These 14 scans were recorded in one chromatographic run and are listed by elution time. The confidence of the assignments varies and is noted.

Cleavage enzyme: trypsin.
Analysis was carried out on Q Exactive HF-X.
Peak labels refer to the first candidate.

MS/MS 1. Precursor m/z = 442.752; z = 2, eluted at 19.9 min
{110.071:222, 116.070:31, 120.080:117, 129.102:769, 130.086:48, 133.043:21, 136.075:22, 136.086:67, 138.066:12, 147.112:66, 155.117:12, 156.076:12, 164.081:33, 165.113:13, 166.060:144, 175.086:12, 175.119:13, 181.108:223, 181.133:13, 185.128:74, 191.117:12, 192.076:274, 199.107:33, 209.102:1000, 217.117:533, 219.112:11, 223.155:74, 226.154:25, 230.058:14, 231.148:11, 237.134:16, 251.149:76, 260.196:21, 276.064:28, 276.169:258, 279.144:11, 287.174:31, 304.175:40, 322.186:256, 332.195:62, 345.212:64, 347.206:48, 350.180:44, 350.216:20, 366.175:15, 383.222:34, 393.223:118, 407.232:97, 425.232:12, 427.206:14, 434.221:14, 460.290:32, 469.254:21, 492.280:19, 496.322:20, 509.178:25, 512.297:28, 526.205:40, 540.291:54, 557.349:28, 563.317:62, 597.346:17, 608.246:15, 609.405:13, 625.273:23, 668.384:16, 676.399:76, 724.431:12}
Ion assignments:
| m/z | ion |
|---|---|
| 110.071 | Imm-H |
| 120.080 | Imm-F |
| 181.108 | a2 |
| 185.128 | int. IA |
| 191.117 | int. AF-CO |
| 199.107 | y2-H2O |
| 209.102 | b2 |
| 217.117 | y2 |
| 219.112 | int. AF |
| 223.155 | int. HI-CO |
| 226.154 | int. KP |
| 251.149 | int. HI |
| 276.169 | int. FK |
| 304.175 | b3-H2O |
| 322.186 | b3 |
| 332.195 | int. IAF |
| 345.212 | y3 |
| 347.206 | int. AFK |
| 383.222 | b7^2 |
| 393.223 | b4 |
| 407.232 | y7^2 |
| 460.290 | int. IAFK |
| 469.254 | int. HIAF |
| 492.280 | y4 |
| 512.297 | a5 |
| 540.291 | b5 |
| 563.317 | y5 |
| 668.384 | b6 |
| 676.399 | y6 |
Best hit: AHIAFKPT
Match confidence: 0.99

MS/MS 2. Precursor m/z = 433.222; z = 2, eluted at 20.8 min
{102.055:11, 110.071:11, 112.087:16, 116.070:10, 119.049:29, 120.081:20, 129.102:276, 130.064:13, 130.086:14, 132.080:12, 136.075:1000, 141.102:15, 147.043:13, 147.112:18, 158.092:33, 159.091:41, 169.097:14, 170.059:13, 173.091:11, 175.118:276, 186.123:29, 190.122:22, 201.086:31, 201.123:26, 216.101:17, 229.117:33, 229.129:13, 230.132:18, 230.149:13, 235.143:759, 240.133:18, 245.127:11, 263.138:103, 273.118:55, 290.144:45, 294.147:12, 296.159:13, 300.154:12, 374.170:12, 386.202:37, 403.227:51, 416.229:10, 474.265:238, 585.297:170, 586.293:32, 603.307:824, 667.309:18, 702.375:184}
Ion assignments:
| m/z | ion |
|---|---|
| 102.055 | Imm-E |
| 112.087 | Imm-R-NH3 |
| 136.075 | Imm-Y |
| 158.092 | y1-NH3 |
| 173.091 | int. EA-CO |
| 175.118 | y1 |
| 201.086 | int. EA |
| 201.123 | int. VE-CO |
| 229.117 | int. VE |
| 235.143 | a2 |
| 245.127 | b2-H2O |
| 263.138 | b2 |
| 273.118 | y2-NH3 |
| 290.144 | y2 |
| 300.154 | int. VEA |
| 374.170 | b3-H2O |
| 386.202 | y3-NH3 |
| 403.227 | y3 |
| 474.265 | y4 |
| 585.297 | y5-H2O |
| 603.307 | y5 |
| 702.375 | y6 |
Best hit: YVEALDR
Match confidence: 0.99

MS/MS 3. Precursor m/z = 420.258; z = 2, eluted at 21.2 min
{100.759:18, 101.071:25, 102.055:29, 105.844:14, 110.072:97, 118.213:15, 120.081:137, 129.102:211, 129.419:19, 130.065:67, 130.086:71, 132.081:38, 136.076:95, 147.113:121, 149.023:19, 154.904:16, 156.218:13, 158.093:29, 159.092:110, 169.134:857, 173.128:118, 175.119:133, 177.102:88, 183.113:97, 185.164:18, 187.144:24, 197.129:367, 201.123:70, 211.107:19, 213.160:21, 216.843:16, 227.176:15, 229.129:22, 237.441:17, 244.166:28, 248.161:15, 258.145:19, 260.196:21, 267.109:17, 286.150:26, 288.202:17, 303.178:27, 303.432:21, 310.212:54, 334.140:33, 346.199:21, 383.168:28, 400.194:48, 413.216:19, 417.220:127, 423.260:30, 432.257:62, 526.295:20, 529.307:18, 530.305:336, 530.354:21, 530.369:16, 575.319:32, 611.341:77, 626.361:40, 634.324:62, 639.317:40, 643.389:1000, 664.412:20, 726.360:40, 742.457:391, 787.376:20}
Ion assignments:
| m/z | ion |
|---|---|
| 101.071 | Imm-Q |
| 158.093 | y1-NH3 |
| 169.134 | a2 |
| 175.119 | y1 |
| 185.164 | int. VI-CO |
| 197.129 | b2 |
| 213.160 | int. VI |
| 227.176 | int. IL |
| 286.150 | y2-NH3 |
| 303.178 | y2 |
| 310.212 | b3 |
| 400.194 | y3-NH3 |
| 417.220 | y3 |
| 530.305 | y4 |
| 626.361 | y5-NH3 |
| 643.389 | y5 |
| 742.457 | y6 |
Best hit: PVILNQR
Match confidence: 0.99

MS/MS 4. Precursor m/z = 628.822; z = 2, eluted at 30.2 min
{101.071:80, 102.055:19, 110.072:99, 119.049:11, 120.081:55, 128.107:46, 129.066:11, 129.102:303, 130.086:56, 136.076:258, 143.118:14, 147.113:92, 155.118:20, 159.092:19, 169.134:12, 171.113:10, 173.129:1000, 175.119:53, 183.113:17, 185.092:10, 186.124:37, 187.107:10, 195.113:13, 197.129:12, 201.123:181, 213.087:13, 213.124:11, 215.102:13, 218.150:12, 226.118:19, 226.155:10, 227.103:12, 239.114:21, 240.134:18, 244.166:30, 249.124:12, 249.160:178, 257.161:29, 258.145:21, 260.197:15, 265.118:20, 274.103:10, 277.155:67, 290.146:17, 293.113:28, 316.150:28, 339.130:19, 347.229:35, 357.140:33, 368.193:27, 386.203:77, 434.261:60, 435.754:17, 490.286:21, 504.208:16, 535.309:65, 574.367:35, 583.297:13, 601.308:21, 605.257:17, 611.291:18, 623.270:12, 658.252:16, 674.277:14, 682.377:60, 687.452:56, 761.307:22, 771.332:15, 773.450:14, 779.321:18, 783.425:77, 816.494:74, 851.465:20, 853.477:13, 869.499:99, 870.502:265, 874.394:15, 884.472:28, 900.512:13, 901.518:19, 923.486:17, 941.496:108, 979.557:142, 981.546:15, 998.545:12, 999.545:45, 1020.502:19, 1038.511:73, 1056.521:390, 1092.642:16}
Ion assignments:
| m/z | ion |
|---|---|
| 120.081 | Imm-F |
| 129.102 | y1-H2O |
| 130.086 | y1-NH3 |
| 147.113 | y1 |
| 173.129 | a2 |
| 183.113 | b2-H2O |
| 187.107 | int. VD-CO |
| 201.123 | b2 |
| 215.102 | int. VD |
| 249.124 | int. TF |
| 260.197 | y2 |
| 274.103 | int. DGT |
| 316.150 | b3 |
| 347.229 | y3 |
| 434.261 | y4 |
| 535.309 | y5 |
| 682.377 | y6 |
| 783.425 | y7 |
| 884.472 | y8 |
| 923.486 | y9-H2O |
| 941.496 | y9 |
| 1038.511 | y10-H2O |
| 1056.521 | y10 |
Best hit: TVDGTTFTSSIK
Match confidence: 0.99

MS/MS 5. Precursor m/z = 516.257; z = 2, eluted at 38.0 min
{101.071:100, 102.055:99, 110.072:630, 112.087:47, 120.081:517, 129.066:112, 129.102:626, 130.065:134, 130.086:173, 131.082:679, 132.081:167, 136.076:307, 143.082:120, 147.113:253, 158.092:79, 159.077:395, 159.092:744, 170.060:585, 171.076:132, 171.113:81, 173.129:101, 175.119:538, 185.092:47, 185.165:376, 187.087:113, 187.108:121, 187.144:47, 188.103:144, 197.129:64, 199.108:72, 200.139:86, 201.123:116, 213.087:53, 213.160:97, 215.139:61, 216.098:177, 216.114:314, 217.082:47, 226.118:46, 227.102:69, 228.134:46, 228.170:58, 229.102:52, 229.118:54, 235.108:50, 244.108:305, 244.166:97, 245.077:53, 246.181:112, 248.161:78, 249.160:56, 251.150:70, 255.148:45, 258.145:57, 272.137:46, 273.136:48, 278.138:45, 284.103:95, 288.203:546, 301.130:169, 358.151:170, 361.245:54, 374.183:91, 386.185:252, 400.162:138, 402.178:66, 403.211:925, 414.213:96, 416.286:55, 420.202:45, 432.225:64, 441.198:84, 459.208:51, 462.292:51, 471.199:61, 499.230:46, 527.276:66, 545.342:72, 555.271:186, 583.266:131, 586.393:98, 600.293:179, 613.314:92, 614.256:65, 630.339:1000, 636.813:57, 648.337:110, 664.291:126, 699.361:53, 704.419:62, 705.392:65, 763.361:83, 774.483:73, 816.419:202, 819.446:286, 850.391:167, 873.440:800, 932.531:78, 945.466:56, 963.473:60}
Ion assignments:
| m/z | ion |
|---|---|
| 112.087 | Imm-R-NH3 |
| 131.082 | a2 |
| 158.092 | y1-NH3 |
| 159.077 | b2 |
| 159.092 | Imm-W |
| 175.119 | y1 |
| 188.103 | a3 |
| 216.098 | b3 |
| 358.151 | int. GWN |
| 374.183 | a4 |
| 386.185 | y3-NH3 |
| 402.178 | b4 |
| 403.211 | y3 |
| 414.213 | int. WNI |
| 613.314 | y5-NH3 |
| 630.339 | y5 |
| 816.419 | y6 |
| 873.440 | y7 |
Best hit: SAGWNIPMR
Match confidence: 0.98

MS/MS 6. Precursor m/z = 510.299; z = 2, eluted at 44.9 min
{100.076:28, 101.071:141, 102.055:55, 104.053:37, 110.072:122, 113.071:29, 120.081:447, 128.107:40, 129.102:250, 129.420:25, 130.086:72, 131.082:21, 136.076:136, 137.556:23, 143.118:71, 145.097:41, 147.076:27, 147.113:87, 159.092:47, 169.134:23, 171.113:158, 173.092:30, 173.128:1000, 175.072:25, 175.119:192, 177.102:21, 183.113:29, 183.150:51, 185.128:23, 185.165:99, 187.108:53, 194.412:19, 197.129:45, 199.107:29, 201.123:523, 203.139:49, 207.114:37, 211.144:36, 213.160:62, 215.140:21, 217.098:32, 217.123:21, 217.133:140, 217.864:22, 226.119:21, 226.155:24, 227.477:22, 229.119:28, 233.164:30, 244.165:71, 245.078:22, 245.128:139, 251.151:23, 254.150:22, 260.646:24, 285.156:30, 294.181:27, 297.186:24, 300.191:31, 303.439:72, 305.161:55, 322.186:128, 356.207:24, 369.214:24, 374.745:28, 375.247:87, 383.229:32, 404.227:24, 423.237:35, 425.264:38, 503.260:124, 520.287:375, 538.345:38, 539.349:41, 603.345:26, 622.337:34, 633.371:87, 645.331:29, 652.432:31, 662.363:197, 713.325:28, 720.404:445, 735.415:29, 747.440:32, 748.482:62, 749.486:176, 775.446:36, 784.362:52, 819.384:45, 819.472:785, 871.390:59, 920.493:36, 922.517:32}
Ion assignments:
| m/z | ion |
|---|---|
| 120.081 | Imm-F |
| 171.113 | int. PT-CO |
| 173.128 | a2 |
| 175.119 | y1 |
| 183.113 | b2-H2O |
| 183.150 | int. LP-CO |
| 187.108 | int. VS |
| 199.107 | int. PT |
| 201.123 | b2 |
| 211.144 | int. LP |
| 260.646 | y4^2 |
| 300.191 | b3 |
| 305.161 | y2-NH3 |
| 322.186 | y2 |
| 369.214 | b4-H2O |
| 423.237 | y3 |
| 503.260 | y4-NH3 |
| 520.287 | y4 |
| 633.371 | y5 |
| 720.404 | y6 |
| 819.472 | y7 |
Best hit: TVVSLPTFR
Match confidence: 0.99

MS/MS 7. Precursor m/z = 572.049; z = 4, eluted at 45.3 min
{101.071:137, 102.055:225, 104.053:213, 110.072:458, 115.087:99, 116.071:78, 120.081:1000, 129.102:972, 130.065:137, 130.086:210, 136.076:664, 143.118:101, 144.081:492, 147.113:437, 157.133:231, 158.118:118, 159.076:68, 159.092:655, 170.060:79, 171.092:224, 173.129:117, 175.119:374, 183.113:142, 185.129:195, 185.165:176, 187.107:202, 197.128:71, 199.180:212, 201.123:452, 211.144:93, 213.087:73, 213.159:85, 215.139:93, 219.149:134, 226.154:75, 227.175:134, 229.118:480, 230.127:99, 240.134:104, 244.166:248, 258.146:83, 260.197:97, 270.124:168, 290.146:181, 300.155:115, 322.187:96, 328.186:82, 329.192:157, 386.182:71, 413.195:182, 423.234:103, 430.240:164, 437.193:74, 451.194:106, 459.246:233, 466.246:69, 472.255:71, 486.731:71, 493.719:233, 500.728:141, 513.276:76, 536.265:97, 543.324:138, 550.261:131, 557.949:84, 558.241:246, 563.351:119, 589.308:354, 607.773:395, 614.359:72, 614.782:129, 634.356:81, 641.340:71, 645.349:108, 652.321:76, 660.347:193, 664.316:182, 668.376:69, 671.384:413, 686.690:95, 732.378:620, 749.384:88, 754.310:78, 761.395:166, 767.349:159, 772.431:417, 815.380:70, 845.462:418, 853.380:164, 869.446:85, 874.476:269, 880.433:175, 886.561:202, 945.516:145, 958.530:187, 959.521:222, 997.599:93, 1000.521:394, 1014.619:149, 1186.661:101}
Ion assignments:
| m/z | ion |
|---|---|
| 102.055 | Imm-E |
| 110.072 | Imm-H |
| 120.081 | Imm-F |
| 175.119 | y1 |
| 201.123 | a2 |
| 229.118 | b2 |
| 230.127 | y3^2 |
| 322.187 | y2 |
| 328.186 | int. VDL |
| 423.234 | y6^2 |
| 459.246 | y3 |
| 500.728 | b8^2 |
| 550.261 | b9^2 |
| 607.773 | b10^2 |
| 634.356 | y10-H2O^2 |
| 645.349 | y4 |
| 664.316 | b11^2 |
| 732.378 | y5 |
| 845.462 | y6 |
| 853.380 | b7 |
| 1186.661 | y9 |
Best hit: VESDREHFVDLLLSK(+58.01)HFR
Match confidence: 0.75
Other possibilities: anything else, probability 0.25

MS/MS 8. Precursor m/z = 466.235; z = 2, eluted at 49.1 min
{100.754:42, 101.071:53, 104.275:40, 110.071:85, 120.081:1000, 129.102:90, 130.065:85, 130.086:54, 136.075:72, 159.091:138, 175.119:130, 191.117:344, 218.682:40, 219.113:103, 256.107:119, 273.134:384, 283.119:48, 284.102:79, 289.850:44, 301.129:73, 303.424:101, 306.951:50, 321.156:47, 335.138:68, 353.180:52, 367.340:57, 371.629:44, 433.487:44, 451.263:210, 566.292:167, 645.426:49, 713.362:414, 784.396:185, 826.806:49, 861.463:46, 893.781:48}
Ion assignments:
| m/z | ion |
|---|---|
| 120.081 | Imm-F |
| 136.075 | Imm-Y |
| 175.119 | y1 |
| 191.117 | a2 |
| 219.113 | b2 |
| 321.156 | y2-NH3 |
| 451.263 | y3 |
| 566.292 | y4 |
| 713.362 | y5 |
| 784.396 | y6 |
Best hit: FAFDLYR
Match confidence: 0.99

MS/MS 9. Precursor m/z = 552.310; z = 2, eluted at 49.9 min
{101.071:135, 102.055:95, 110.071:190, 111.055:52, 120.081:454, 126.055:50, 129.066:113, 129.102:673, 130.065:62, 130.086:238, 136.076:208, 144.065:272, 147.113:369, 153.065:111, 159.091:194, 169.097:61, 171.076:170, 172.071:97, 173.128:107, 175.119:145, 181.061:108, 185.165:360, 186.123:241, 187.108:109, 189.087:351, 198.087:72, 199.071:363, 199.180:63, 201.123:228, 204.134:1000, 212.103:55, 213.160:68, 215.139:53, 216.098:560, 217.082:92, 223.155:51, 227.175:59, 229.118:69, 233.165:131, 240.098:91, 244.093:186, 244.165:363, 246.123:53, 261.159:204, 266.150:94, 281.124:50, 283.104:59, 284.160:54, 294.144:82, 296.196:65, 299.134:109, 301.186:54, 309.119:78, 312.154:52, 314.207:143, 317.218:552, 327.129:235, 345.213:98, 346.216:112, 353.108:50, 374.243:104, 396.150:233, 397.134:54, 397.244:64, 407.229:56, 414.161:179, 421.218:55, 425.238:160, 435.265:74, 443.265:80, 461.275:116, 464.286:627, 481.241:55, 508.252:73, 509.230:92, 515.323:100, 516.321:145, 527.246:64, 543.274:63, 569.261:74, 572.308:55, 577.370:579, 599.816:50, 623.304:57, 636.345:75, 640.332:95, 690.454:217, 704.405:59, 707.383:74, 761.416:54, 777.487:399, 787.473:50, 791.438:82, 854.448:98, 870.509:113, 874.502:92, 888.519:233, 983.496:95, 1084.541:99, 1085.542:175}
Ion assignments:
| m/z | ion |
|---|---|
| 101.071 | Imm-Q |
| 120.081 | Imm-F |
| 129.102 | y1-H2O |
| 130.086 | y1-NH3 |
| 147.113 | y1 |
| 171.076 | a2 |
| 173.128 | int. SI-CO |
| 181.061 | b2-H2O |
| 186.123 | y2-H2O |
| 187.108 | y2-NH3 |
| 198.087 | int. QS-H2O |
| 199.071 | b2 |
| 199.180 | int. II-CO |
| 201.123 | int. SI |
| 204.134 | y2 |
| 216.098 | int. QS |
| 227.175 | int. II |
| 233.165 | int. IF-CO |
| 261.159 | int. IF |
| 296.196 | int. SII-H2O |
| 299.134 | a3 |
| 309.119 | b3-H2O |
| 314.207 | int. SII |
| 317.218 | y3 |
| 327.129 | b3 |
| 374.243 | int. IIF |
| 396.150 | b4-H2O |
| 397.134 | b4-NH3 |
| 414.161 | b4 |
| 461.275 | int. SIIF |
| 464.286 | y4 |
| 509.230 | b5-H2O |
| 527.246 | b5 |
| 577.370 | y5 |
| 623.304 | b6-NH3 |
| 640.332 | b6 |
| 690.454 | y6 |
| 777.487 | y7 |
| 888.519 | y8-NH3 |
Best hit: D(-18.01)TQSIIFLGK
Match confidence: 0.55
Other possibilities: DT(-18.01)QSIIFLGK, probability 0.30
The fragments leave the site open.

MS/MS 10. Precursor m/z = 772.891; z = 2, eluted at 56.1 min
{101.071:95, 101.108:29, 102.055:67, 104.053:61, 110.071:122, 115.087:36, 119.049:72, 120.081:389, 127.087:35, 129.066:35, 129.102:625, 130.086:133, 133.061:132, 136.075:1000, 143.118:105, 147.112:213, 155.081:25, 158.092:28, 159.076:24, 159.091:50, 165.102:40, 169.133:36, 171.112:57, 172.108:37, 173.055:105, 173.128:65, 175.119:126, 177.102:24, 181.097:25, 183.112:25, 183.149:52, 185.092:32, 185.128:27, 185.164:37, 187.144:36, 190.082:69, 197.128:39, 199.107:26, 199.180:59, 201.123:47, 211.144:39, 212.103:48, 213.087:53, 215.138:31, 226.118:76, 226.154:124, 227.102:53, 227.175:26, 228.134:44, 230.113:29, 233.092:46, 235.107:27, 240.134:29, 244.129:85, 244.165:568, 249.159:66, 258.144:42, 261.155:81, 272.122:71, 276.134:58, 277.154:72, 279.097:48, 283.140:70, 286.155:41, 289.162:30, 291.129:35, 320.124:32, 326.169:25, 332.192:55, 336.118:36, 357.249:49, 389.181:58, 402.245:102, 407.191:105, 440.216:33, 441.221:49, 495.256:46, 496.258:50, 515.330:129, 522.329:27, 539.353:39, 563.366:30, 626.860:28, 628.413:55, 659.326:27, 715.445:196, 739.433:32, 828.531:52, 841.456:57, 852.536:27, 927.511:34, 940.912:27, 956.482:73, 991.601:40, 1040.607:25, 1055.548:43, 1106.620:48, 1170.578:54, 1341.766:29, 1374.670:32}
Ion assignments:
| m/z | ion |
|---|---|
| 101.108 | Imm-K |
| 120.081 | Imm-F |
| 136.075 | Imm-Y |
| 143.118 | a2 |
| 158.092 | y1-NH3 |
| 171.112 | b2 |
| 175.119 | y1 |
| 228.134 | b3 |
| 320.124 | int. GFD |
| 563.366 | y4 |
| 659.326 | y10^2 |
| 841.456 | y6 |
| 956.482 | y7 |
| 1055.548 | y8 |
| 1170.578 | y9 |
| 1374.670 | y11 |
Best hit: GIGFDVDYDFLKR
Match confidence: 0.90

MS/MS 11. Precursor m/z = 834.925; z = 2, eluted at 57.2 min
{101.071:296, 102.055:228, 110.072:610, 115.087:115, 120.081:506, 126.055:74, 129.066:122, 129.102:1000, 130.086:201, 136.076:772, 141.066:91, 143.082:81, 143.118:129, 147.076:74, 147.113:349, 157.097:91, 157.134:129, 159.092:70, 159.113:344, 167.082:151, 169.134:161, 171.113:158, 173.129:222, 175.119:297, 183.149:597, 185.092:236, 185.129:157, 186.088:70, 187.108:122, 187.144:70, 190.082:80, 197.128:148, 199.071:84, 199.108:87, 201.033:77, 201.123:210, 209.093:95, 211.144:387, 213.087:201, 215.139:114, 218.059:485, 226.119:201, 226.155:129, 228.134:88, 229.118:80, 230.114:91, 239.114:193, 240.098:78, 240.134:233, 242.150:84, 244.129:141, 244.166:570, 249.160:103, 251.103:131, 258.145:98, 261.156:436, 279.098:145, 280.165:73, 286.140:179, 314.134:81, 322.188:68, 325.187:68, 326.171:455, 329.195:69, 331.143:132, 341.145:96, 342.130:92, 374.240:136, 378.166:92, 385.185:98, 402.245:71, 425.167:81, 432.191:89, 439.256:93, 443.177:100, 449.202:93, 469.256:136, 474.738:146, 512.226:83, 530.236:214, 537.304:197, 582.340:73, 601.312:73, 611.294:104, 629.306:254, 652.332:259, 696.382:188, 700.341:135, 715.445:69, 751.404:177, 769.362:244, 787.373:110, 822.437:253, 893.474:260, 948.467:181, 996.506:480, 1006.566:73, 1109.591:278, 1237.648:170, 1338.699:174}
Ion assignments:
| m/z | ion |
|---|---|
| 101.071 | Imm-Q |
| 110.072 | Imm-H |
| 120.081 | Imm-F |
| 136.076 | Imm-Y |
| 175.119 | y1 |
| 218.059 | b2 |
| 322.188 | y2 |
| 331.143 | b3 |
| 432.191 | b4 |
| 469.256 | y3 |
| 582.340 | y4 |
| 696.382 | y5 |
| 996.506 | y7 |
| 1109.591 | y8 |
| 1237.648 | y9 |
| 1338.699 | y10 |
Best hit: GC(+57.02)LTQLYHNIFFR
Match confidence: 0.99

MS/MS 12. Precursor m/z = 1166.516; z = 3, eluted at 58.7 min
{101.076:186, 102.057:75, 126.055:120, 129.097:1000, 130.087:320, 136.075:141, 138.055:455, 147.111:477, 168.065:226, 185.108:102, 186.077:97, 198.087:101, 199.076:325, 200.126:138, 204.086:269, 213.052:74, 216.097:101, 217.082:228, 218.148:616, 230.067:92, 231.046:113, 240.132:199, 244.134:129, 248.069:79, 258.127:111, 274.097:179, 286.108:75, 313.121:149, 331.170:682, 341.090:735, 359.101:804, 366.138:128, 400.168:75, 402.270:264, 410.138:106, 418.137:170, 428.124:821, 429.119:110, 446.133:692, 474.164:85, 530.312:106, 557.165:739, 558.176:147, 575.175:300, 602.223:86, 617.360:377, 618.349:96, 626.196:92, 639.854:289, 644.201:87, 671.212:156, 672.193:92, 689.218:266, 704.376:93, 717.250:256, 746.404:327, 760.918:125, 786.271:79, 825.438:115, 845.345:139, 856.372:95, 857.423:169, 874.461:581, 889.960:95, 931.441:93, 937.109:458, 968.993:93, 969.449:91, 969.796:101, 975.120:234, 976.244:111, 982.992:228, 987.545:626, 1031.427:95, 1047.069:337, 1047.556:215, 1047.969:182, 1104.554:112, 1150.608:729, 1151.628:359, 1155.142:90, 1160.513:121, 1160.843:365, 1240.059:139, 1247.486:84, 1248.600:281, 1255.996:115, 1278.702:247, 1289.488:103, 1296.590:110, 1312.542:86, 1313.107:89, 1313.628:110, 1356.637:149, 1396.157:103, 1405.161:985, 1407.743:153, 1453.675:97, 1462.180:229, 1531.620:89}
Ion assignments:
| m/z | ion |
|---|---|
| 130.087 | y1-NH3 |
| 136.075 | Imm-Y |
| 147.111 | y1 |
| 198.087 | int. SQ-H2O |
| 216.097 | int. SQ |
| 217.082 | int. SE |
| 218.148 | y2 |
| 231.046 | b2 |
| 341.090 | b3-H2O |
| 359.101 | b3 |
| 402.270 | y4 |
| 418.137 | a4 |
| 428.124 | b4-H2O |
| 446.133 | b4 |
| 474.164 | int. PSEC(+57.02) |
| 557.165 | b5-H2O |
| 575.175 | b5 |
| 602.223 | int. PSEC(+57.02)Q |
| 617.360 | y6 |
| 639.854 | y11^2 |
| 671.212 | b6-H2O |
| 672.193 | b6-NH3 |
| 689.218 | b6 |
| 704.376 | y12^2 |
| 717.250 | int. PSEC(+57.02)QD |
| 746.404 | y7 |
| 760.918 | y13^2 |
| 786.271 | b7 |
| 825.438 | y14^2 |
| 874.461 | y8 |
| 889.960 | y15^2 |
| 982.992 | y17^2 |
| 987.545 | y9 |
| 1104.554 | y19^2 |
| 1150.608 | y10 |
| 1160.513 | prec-H2O^3 |
| 1160.843 | prec-NH3^3 |
| 1247.486 | b21-NH3^2 |
| 1248.600 | y21^2 |
| 1255.996 | b21^2 |
| 1278.702 | y11 |
| 1312.542 | b22^2 |
| 1313.107 | y22^2 |
| 1356.637 | y23^2 |
| 1396.157 | y24-H2O^2 |
| 1405.161 | y24^2 |
| 1407.743 | y12 |
| 1453.675 | y25-NH3^2 |
| 1462.180 | y25^2 |
Best hit: C(+39.99)SQSENPSEC(+57.02)QDKGEEELEKYIQESQALAK
Match confidence: 0.70
Other possibilities: anything else, probability 0.30

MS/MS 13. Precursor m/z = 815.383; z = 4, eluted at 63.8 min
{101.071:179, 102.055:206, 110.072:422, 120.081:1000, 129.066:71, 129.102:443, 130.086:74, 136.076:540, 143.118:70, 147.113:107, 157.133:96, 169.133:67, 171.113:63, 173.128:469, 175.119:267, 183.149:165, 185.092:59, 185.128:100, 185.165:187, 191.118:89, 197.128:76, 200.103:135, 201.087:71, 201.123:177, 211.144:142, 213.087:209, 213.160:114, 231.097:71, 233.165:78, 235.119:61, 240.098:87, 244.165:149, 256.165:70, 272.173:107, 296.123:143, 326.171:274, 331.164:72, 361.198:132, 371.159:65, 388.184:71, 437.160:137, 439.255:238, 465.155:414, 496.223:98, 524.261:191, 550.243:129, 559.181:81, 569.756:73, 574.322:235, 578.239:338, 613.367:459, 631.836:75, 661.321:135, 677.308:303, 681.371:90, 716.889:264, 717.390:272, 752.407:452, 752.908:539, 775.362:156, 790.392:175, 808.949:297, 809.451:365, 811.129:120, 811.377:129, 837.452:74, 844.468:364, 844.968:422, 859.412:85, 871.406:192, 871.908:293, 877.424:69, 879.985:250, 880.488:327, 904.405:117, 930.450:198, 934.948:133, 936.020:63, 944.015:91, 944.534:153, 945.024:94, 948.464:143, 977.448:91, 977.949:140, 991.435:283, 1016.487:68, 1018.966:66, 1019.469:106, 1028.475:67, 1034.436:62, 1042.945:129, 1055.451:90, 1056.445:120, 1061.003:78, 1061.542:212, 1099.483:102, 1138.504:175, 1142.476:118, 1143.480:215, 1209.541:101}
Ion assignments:
| m/z | ion |
|---|---|
| 102.055 | Imm-E |
| 110.072 | Imm-H |
| 120.081 | Imm-F |
| 136.076 | Imm-Y |
| 175.119 | y1 |
| 331.164 | y4^2 |
| 361.198 | y2 |
| 388.184 | y5^2 |
| 437.160 | a4 |
| 465.155 | b4 |
| 496.223 | y7^2 |
| 524.261 | y3 |
| 550.243 | a5 |
| 569.756 | y8^2 |
| 578.239 | b5 |
| 661.321 | y4 |
| 677.308 | b6 |
| 775.362 | y5 |
| 790.392 | b7 |
| 811.129 | prec-NH3^4 |
| 811.377 | prec-NH3^4 isotope |
| 859.412 | b8-H2O |
| 877.424 | b8 |
| 904.405 | y6 |
| 930.450 | b9-H2O |
| 934.948 | b18-H2O^2 |
| 948.464 | b9 |
| 991.435 | y7 |
| 1016.487 | b19-H2O^2 |
| 1034.436 | y17-NH3^2 |
| 1042.945 | y17^2 |
| 1061.003 | b20^2 |
| 1061.542 | b10 |
| 1099.483 | y18^2 |
| 1138.504 | y8 |
| 1209.541 | y9 |
Best hit: C(+39.99)SPHLVLSALLSDNHSATYAFSENHYWR
Match confidence: 0.70
Other possibilities: anything else, probability 0.30

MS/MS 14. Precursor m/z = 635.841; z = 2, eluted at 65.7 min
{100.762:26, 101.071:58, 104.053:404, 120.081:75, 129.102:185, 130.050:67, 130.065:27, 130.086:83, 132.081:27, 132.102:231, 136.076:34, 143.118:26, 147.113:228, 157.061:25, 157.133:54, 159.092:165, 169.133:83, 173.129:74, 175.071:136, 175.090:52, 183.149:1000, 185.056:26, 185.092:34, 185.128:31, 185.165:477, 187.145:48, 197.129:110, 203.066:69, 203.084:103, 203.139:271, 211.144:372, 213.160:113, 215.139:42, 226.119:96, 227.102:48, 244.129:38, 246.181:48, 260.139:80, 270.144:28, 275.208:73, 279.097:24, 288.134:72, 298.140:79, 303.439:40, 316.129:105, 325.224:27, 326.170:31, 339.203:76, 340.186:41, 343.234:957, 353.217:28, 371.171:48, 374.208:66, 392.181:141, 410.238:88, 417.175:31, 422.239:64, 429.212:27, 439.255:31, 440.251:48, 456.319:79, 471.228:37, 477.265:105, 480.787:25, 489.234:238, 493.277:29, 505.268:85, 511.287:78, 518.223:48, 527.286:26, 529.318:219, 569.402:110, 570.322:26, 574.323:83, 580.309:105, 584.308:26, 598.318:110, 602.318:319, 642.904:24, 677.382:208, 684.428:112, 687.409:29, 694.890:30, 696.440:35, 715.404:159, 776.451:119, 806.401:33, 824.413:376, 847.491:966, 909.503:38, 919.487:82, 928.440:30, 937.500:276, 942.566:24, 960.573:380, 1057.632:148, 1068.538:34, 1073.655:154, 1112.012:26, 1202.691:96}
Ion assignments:
| m/z | ion |
|---|---|
| 101.071 | Imm-Q |
| 104.053 | Imm-M |
| 132.102 | y1 |
| 185.128 | y2-H2O |
| 203.139 | y2 |
| 410.238 | b4 |
| 493.277 | b5-H2O |
| 511.287 | b5 |
| 570.322 | a6 |
| 580.309 | b6-H2O |
| 598.318 | b6 |
| 806.401 | b8-H2O |
| 824.413 | b8 |
| 909.503 | a9 |
| 919.487 | b9-H2O |
| 937.500 | b9 |
| 1068.538 | b10 |
Best hit: APQLTSPELMAL
Match confidence: 0.99